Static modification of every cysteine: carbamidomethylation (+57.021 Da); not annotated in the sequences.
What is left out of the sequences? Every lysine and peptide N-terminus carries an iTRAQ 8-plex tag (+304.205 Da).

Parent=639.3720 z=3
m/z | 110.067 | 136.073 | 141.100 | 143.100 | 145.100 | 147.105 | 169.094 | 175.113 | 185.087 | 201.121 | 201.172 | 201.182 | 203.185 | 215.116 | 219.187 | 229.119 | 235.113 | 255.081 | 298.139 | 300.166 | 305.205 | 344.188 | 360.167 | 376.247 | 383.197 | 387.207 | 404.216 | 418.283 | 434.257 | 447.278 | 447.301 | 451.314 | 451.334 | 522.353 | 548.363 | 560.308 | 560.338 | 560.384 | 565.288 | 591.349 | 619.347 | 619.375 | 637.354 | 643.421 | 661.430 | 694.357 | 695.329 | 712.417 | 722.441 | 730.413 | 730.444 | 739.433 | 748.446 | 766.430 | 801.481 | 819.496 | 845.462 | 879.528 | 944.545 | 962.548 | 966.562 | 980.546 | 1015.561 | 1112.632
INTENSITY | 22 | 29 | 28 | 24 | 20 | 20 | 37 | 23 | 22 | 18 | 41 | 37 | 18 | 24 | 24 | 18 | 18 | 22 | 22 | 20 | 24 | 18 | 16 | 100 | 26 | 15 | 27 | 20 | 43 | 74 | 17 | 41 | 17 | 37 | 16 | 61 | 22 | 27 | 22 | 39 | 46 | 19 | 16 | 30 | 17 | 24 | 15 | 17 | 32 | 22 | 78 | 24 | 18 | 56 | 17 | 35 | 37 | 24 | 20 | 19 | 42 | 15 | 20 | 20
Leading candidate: AGWFLTTLEAAK (prob. 99%)
Modified residues: only the fixed ones; Theoretical neutral mass: 1915.1029 Da; Explained intensity: 18%; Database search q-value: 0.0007; Neutral mass: 1915.094 Da
Labelled peaks:
* 376.247 = b1+
* 451.314 = y1+
* 522.353 = y2+
* 591.349 = a3+
* 619.347 = b3+
* 722.441 = y4+
* 962.548 = b6-H2O+
* 980.546 = b6+

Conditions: Organism(s): Arachis hypogaea. Sample details: run type: fraction series; material: shell; extract: high-pH reversed-phase peptide fraction; itraq channels: mixed treatment conditions. Proteolytic enzyme: trypsin. Instrument: TripleTOF 5600.